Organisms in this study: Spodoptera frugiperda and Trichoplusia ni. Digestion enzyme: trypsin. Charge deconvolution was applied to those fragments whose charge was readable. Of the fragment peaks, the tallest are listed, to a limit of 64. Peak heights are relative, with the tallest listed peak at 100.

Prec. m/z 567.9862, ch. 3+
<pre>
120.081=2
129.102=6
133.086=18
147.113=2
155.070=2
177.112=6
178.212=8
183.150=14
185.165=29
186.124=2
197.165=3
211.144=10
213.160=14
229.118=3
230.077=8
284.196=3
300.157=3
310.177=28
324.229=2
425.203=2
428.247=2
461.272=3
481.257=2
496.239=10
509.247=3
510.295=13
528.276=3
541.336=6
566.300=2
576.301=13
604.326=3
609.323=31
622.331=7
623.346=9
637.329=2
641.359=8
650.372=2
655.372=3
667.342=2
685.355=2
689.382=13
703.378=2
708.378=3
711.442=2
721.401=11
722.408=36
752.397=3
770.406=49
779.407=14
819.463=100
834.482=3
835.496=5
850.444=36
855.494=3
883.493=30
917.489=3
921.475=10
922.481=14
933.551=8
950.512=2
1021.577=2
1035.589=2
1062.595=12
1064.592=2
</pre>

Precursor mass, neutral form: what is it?
With 1.00728 as the proton mass, (m/z − 1.00728) × 3 = 1700.937 Da.

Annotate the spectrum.
y1 +K 147.113 | y2 +Y 310.177 | y3 +D 425.203 | y4 +A 496.239 | y5 +L 609.323 | y6 +L 722.408 | y7 +P 819.463 | b3 +DGG 230.077 | b6 +LGK 528.276 | b7 +L 641.359 | b8 +E 770.406 | b9 +I 883.493 | y1-H2O 129.102 | b7-H2O 623.346 | b8-H2O 752.397 | a9 855.494 | internal IP-CO 183.150 | internal GK 186.124 | internal IP 211.144 | internal LAD 300.157 | internal IPL 324.229 | internal GKLE 428.247 | internal PLLAD 510.295

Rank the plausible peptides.
DGGLGKLEIPLLADYK (99%)

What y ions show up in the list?
y1, y2, y3, y4, y5, y6 and y7.